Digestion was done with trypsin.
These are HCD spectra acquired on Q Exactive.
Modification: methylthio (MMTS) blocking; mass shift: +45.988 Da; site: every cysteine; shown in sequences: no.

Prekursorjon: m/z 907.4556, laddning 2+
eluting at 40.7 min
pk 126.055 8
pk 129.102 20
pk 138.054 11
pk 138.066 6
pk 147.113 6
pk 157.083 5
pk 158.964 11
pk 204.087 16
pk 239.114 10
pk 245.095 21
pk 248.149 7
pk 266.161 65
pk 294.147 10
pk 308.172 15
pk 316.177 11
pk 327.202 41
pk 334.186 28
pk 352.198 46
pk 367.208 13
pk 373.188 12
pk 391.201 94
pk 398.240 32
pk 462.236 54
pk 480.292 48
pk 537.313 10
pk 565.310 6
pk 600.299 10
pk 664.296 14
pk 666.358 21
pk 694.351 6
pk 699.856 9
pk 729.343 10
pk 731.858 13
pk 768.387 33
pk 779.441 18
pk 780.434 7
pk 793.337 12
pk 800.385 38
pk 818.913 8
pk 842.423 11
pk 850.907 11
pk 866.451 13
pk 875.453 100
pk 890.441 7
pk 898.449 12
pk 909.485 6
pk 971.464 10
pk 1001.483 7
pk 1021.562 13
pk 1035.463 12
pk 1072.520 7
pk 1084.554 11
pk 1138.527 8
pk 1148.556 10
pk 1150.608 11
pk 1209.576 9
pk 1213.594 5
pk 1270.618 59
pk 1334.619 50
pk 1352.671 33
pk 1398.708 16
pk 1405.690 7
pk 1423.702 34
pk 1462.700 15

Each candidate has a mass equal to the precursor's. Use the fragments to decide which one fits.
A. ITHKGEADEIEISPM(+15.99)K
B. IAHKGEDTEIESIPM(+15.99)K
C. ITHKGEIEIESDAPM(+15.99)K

Choice C, ITHKGEIEIESDAPM(+15.99)K. Compare the matched b and y ions: 14 for A, 5 for B and 22 for C.

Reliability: 99%
Ions assigned:
* 875.453 = prec-CH4SO++
* 391.201 = y(3)
* 266.161 = internal HK
* 1270.618 = y(12)-CH4SO
* 462.236 = y(4)
* 1334.619 = y(12)
* 480.292 = b(4)
* 352.198 = b(3)
* 327.202 = y(3)-CH4SO
* 800.385 = y(14)++
* 1423.702 = b(13)
* 768.387 = y(14)-CH4SO++
* 1352.671 = b(12)
* 398.240 = y(4)-CH4SO
* 334.186 = b(3)-H2O
* 666.358 = b(6)
* 245.095 = internal PM(+15.99)
* 129.102 = y(1)-H2O
* 779.441 = b(7)
* 1398.708 = y(13)-CH4SO
* 1462.700 = y(13)
* 664.296 = y(6)
* 1021.562 = b(9)
* 731.858 = y(13)++
* 367.208 = internal THK
* 898.449 = prec-H2O++
* 793.337 = y(7)
* 1035.463 = y(9)
* 373.188 = y(3)-H2O
* 1084.554 = y(10)-CH4SO
* 1150.608 = b(10)
* 842.423 = y(8)-CH4SO
* 850.907 = y(15)++
* 239.114 = internal TH
* 294.147 = y(2)
* 537.313 = b(5)
* 971.464 = y(9)-CH4SO
* 1148.556 = y(10)
* 600.299 = y(6)-CH4SO
* 729.343 = y(7)-CH4SO
* 699.856 = y(13)-CH4SO++
* 818.913 = y(15)-CH4SO++
* 1405.690 = b(13)-H2O
* 147.113 = y(1)
* 1213.594 = y(11)-CH4SO